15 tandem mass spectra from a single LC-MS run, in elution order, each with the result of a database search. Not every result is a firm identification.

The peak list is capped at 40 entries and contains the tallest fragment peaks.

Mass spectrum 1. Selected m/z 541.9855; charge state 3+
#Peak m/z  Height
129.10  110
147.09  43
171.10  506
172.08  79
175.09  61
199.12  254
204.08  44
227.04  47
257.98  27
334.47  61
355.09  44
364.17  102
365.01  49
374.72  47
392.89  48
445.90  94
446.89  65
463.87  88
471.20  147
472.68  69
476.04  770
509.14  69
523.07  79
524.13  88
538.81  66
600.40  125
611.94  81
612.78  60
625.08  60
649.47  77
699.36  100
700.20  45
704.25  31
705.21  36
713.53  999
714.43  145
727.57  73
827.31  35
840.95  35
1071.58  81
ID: VVPEKGTADKKPAVGK
Probability: 0.98
Alternatives: none
Identified fragments:
y1-H2O	129.10
y1	147.09
a2	171.10
b2	199.12
y2	204.08
y7++	364.17
y5	471.20
y14+++	476.04
y15+++	509.14
y12++	600.40
y14++	713.53
y7	727.57
y11	1071.58

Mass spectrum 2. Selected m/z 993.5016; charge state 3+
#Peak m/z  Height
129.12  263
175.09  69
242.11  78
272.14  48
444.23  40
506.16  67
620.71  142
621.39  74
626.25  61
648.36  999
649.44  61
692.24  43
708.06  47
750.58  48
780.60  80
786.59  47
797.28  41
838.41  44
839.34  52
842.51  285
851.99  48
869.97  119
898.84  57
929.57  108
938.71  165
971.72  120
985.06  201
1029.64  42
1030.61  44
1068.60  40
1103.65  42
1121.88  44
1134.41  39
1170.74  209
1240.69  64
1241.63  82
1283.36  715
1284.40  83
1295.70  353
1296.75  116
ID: no peptide assigned

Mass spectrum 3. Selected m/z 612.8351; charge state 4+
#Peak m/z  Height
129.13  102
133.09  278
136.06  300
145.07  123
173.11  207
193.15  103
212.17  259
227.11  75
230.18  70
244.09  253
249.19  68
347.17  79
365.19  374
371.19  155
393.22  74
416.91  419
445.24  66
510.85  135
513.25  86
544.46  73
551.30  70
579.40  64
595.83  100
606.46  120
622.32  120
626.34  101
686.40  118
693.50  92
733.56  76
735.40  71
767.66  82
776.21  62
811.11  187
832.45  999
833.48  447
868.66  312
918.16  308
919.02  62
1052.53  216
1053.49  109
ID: unknown

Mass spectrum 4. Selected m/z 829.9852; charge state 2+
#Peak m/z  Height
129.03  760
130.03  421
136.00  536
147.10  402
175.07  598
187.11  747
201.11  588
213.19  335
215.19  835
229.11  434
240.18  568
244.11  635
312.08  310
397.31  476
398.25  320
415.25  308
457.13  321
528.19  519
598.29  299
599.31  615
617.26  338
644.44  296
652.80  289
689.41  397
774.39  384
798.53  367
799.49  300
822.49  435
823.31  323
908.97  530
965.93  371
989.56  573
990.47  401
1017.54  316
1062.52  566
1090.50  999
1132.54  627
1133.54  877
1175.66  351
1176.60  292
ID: none found

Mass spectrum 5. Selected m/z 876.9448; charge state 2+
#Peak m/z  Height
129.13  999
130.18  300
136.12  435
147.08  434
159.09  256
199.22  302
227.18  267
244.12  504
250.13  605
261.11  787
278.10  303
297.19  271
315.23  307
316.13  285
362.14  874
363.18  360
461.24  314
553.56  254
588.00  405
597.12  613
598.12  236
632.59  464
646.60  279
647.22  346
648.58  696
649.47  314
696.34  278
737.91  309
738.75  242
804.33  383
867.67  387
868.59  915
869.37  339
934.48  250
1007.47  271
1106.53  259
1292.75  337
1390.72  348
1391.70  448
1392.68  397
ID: no peptide assigned

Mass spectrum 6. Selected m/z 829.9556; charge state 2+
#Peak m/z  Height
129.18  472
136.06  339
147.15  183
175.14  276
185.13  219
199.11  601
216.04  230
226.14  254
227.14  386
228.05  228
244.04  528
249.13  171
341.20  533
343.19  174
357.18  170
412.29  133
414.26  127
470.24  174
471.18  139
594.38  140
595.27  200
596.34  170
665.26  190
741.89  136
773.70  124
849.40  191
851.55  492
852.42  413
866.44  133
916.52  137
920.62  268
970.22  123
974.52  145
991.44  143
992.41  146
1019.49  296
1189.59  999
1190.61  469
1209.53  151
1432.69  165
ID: unassigned

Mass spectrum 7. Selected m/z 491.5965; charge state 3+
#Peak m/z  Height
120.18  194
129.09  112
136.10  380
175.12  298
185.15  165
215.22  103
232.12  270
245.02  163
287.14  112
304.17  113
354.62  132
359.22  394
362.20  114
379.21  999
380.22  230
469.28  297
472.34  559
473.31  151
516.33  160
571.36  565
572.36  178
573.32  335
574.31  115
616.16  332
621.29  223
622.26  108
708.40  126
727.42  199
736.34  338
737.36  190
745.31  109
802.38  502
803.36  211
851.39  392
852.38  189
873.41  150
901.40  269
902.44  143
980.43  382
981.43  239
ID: unassigned

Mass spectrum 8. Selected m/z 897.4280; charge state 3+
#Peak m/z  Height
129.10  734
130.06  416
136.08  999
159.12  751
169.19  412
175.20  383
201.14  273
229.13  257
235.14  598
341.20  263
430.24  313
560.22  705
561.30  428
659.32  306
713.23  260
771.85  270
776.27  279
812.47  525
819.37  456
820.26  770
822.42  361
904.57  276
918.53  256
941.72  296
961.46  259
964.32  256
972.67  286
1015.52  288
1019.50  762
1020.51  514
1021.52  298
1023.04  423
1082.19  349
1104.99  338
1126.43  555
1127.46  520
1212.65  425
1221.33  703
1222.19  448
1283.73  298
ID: no reliable match

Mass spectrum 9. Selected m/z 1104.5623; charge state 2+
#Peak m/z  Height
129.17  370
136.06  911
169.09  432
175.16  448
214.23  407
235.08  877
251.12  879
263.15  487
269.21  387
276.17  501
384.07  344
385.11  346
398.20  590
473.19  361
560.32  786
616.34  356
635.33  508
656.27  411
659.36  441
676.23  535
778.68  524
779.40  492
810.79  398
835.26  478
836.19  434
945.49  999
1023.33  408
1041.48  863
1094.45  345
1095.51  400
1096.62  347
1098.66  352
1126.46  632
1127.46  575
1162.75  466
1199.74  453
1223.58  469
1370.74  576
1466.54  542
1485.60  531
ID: unassigned

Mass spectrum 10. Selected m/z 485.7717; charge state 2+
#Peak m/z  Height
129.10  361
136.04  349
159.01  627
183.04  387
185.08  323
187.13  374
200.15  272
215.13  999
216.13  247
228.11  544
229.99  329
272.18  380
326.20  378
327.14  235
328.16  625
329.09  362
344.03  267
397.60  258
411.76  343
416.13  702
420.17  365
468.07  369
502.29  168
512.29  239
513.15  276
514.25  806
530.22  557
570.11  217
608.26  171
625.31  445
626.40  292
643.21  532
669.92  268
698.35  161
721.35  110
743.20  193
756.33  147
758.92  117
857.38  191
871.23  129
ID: VDGWPVGLK
Probability: 0.80
Alternatives: none
Identified fragments:
y1-H2O	129.10
imm. W	159.01
a2	187.13
b2	215.13
b3	272.18
y4	416.13
y5	513.15
y7	756.33
y8	871.23

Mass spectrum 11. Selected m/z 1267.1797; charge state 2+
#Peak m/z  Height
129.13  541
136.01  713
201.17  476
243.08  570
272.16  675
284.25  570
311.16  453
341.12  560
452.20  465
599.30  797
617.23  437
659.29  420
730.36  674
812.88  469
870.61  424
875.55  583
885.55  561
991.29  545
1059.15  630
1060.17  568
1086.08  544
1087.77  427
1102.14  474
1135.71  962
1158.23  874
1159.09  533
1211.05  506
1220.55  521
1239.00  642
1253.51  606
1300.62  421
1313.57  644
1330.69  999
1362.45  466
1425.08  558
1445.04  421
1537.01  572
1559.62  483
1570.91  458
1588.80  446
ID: no peptide assigned

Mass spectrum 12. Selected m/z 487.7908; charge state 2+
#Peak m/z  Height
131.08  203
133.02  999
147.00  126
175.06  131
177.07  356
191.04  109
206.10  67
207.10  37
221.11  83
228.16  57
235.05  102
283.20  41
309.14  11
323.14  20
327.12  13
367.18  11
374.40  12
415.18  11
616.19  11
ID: none found

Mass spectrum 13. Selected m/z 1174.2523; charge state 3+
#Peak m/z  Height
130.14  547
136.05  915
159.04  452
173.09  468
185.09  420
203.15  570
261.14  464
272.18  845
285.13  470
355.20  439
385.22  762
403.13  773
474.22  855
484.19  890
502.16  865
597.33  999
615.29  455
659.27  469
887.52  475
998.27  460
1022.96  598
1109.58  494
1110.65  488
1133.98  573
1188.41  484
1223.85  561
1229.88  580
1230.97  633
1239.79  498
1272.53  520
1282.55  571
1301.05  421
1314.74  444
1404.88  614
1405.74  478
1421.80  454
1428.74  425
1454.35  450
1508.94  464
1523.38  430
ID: unidentified

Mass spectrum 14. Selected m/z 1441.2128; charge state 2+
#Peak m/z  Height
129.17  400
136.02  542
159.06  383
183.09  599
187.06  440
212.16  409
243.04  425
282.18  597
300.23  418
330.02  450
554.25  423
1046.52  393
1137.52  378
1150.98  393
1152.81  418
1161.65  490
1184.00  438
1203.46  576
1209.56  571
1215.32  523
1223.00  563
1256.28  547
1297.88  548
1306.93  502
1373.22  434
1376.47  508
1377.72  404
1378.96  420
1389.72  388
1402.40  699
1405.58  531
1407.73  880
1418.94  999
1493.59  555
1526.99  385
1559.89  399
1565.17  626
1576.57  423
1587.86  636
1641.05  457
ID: unidentified

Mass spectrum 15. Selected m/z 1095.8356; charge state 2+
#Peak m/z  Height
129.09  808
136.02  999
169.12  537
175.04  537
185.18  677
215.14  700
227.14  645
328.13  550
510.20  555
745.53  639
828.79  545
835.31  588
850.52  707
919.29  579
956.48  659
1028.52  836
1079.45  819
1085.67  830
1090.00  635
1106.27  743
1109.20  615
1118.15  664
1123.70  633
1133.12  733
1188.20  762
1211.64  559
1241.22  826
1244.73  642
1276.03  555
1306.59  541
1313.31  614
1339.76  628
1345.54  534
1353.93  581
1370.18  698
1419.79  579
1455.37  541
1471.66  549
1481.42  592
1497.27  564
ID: no reliable match

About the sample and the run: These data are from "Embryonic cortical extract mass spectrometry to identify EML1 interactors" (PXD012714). Sample: Mus musculus. Experimental condition: strain: Swiss; material: embryonic cerebral cortex lysate; time: embryonic day 13.5; extract: Strep-Tactin pull-down, on-bead tryptic digest. Proteolysis was carried out with trypsin. For these measurements the instrument was Orbitrap Fusion and fragmentation was done by HCD. Fragment tolerance: 0.5 m/z.